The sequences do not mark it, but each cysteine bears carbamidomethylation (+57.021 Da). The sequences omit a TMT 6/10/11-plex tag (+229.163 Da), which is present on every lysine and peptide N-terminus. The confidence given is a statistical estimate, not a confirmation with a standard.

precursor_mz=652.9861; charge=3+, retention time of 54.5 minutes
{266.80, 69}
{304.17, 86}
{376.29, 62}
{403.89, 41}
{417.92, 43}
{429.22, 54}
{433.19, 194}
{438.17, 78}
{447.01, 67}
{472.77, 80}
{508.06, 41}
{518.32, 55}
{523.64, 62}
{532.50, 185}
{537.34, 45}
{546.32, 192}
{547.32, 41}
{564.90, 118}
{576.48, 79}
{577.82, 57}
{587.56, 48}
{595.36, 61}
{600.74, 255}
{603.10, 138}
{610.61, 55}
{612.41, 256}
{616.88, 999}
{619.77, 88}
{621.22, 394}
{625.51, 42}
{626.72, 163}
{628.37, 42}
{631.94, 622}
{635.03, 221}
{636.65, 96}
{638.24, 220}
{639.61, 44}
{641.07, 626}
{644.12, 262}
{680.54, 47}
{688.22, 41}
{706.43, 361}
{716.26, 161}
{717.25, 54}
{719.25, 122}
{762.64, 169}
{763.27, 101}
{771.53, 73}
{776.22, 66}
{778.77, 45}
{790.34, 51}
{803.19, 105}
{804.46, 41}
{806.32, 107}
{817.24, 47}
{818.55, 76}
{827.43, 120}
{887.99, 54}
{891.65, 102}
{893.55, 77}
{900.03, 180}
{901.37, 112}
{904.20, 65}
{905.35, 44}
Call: DSSSLSSCTSGILEER
Reliability: 99%
Formula: C75[13C]4H134N21[15N]O33S
Bonds covered: 8 of 15
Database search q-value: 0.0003
From protein: Cdc42 effector protein 4 (CDC42EP4, Q9H3Q1)
Position in protein: 306-321
Observed mass: 1955.936 Da
Stretches of unproven order: D1-L5, C8-T9, G11-I12, E15-R16
Explained peaks: {"b11-H2O^2": 641.07, "b10^2": 621.22, "b12^2": 706.43, "b10-H2O^2": 612.41, "y3": 433.19, "y4": 546.32, "y6": 716.26, "b5": 719.25, "b14^2": 827.43, "b6": 806.32, "y7": 803.19, "y14^2 or b13^2": 763.27, "y11^2": 619.77, "y2": 304.17, "b7": 893.55, "y6 iso1": 717.25, "y4 iso1": 547.32}

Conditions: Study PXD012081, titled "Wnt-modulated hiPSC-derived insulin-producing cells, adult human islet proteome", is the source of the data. Derived from Homo sapiens. Experimental condition: run type: fraction series; material: hiPSC-derived pancreatic endocrine cells and adult pancreatic islets (mixed in TMT pool); extract: basic pH reversed-phase peptide fraction. The peptides result from digestion with trypsin. Mass spectrometer Orbitrap Fusion, fragmentation CID. Fragment masses are of low resolution, good to about 0.5 m/z.